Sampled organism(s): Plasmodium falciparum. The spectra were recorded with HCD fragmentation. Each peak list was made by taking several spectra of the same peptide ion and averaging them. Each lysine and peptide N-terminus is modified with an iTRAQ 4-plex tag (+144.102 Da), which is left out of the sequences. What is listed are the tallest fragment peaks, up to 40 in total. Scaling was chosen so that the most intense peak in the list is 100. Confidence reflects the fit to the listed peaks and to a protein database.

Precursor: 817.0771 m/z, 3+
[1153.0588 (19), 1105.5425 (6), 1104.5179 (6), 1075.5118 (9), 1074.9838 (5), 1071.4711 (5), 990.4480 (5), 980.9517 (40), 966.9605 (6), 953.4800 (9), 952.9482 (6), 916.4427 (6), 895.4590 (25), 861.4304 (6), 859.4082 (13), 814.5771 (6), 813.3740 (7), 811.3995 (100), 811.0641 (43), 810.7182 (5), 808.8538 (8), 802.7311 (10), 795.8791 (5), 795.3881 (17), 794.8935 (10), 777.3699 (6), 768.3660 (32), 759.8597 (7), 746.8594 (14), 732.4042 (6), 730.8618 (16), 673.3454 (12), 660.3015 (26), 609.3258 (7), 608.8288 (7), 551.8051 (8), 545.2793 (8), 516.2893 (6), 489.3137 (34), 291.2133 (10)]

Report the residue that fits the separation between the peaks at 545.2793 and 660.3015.
The peaks are 115.0222 apart, matching aspartate (D) with residue mass 115.0269.

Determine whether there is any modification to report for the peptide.
Nope.

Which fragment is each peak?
{"y1": 291.2133, "y3": 489.3137, "y5": 732.4042, "y6": 861.4304, "y8": 1104.5179, "y13++": 895.4590, "y14++": 952.9482, "y16++": 1074.9838, "b3": 545.2793, "b4": 660.3015, "b6++": 516.2893, "b7++": 551.8051, "b8++": 608.8288, "b9++": 673.3454, "b11++": 794.8935, "b12++": 859.4082, "b13++": 916.4427, "b14++": 980.9517, "b16-NH3++": 1071.4711, "p-H2O+++": 811.0641, "p-NH3+++": 811.3995, "b8++ 13C": 609.3258, "b11++ 13C": 795.3881, "b11++ 13C2": 795.8791}

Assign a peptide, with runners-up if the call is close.
REDDVKANENEENEPTK (99%)

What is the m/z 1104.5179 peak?
Assignment for m/z 1104.5179: y8, i.e. the last 8 residues (NEENEPTK), charge 1+.

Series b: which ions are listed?
b3, b4, b6, b7, b8, b9, b11, b12, b13 and b14.

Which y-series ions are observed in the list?
y1, y3, y5, y6, y8, y13, y14 and y16.